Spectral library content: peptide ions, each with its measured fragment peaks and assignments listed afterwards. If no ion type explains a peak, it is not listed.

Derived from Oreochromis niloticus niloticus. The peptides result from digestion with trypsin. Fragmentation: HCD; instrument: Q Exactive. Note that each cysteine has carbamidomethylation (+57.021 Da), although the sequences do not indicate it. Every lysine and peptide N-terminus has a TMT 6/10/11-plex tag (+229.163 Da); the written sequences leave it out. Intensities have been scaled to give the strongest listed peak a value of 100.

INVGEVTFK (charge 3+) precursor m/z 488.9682
- 376.2764/100.0 = y1
- 742.4315/78.5 = b5
- 523.3455/69.9 = y2
- 457.2983/56.1 = b2
- 624.3936/54.8 = y3
- 120.0812/53.2 = immonium F
- 230.1706/49.9 = intact tag
- 613.3884/42.2 = b4
- 102.0555/33.4 = immonium E
- 714.4365/26.2 = a5
- 556.3669/22.7 = b3
- 343.2550/20.4 = b1
- 187.0717/15.4 = internal GE
- 528.3724/13.5 = a3
- 315.2600/9.8 = a1
- 201.1239/9.6 = internal VT
- 841.4999/8.8 = b6
- 183.1134/7.6 = internal VT-H2O
- 173.1288/6.7 = internal VT-CO
- 596.3627/6.6 = b4-NH3
- 723.4601/5.3 = y4
- 262.1767/5.2 = y2++
- 359.2503/3.4 = y1-NH3
Confidence: very strong

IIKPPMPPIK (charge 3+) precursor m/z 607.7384
- 230.1699/100.0 = intact tag
- 683.4659/36.5 = y4
- 376.2753/32.1 = y1
- 343.2541/21.0 = b1
- 407.3013/18.6 = b3++
- 586.4125/17.6 = y3
- 569.8747/16.5 = b6++
- 315.2590/14.3 = a1
- 1008.6104/11.0 = y7
- 342.2351/7.5 = y4++
- 456.3369/6.2 = b2
- 813.5958/5.9 = b3
- 489.3594/5.4 = y2
- 455.8280/5.3 = b4++
Confidence: very strong

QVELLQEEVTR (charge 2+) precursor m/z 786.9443
- 230.1705/100.0 = intact tag
- 358.2292/57.7 = b1
- 175.1194/54.3 = y1
- 586.3413/32.8 = b3
- 699.4259/32.7 = b4
- 1215.6605/27.6 = y10
- 330.2348/23.5 = a1
- 812.5104/20.2 = b5
- 778.4368/17.7 = prec-NH3++
- 1198.6541/16.8 = b8
- 259.1401/16.5 = y2-NH3
- 375.2362/16.4 = y3
- 504.2791/16.1 = y4
- 987.5460/15.7 = y8
- 1116.5909/15.5 = y9
- 457.2979/14.9 = b2
- 102.0555/14.6 = immonium E
- 101.0715/12.9 = immonium Q
- 940.5703/11.6 = b6
- 112.0875/11.5 = immonium R-NH3
- 158.0925/11.3 = y1-NH3
- 1069.6110/11.0 = b7
- 429.3029/10.4 = a2
- 276.1673/10.4 = y2
- 874.4659/8.8 = y7
- 258.1093/8.3 = internal QE
Confidence: very strong

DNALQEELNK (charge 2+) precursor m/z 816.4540
- 230.1705/100.0 = intact tag
- 376.2764/33.4 = y1
- 345.1978/31.6 = b1
- 807.9436/30.3 = prec-NH3++
- 530.2786/30.1 = b3
- 643.3624/24.5 = b4
- 459.2412/22.5 = b2
- 490.3196/20.1 = y2
- 771.4207/19.7 = b5
- 1029.5050/18.2 = b7
- 603.4045/16.8 = y3
- 502.2837/16.5 = a3
- 900.4639/16.4 = b6
- 989.5480/14.1 = y6
- 861.4900/14.0 = y5
- 732.4480/13.7 = y4
- 807.4500/10.3 = prec-H2O++
- 615.3688/8.8 = a4
- 1142.5891/8.4 = b8
- 1102.6322/8.2 = y7
- 1287.7152/8.0 = y9
- 431.2468/7.8 = y5++
- 1173.6705/6.4 = y8
- 1256.6356/5.5 = b9
- 972.5252/5.4 = y6-NH3
Confidence: very strong

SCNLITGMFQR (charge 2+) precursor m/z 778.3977
- 230.1699/100.0 = intact tag
- 175.1189/34.1 = y1
- 120.0809/31.1 = immonium F
- 704.3591/19.6 = b4
- 591.2756/15.5 = b3
- 975.5107/13.0 = b7
- 317.2021/10.0 = b1
- 104.0531/9.9 = immonium M
- 817.4432/9.8 = b5
- 769.8895/7.6 = prec-NH3++
- 286.1508/7.5 = y2-NH3
- 739.3568/7.0 = y6
- 112.0870/6.5 = immonium R-NH3
- 676.3638/6.4 = a4
- 158.0923/5.7 = y1-NH3
- 289.2066/5.5 = a1
Confidence: very strong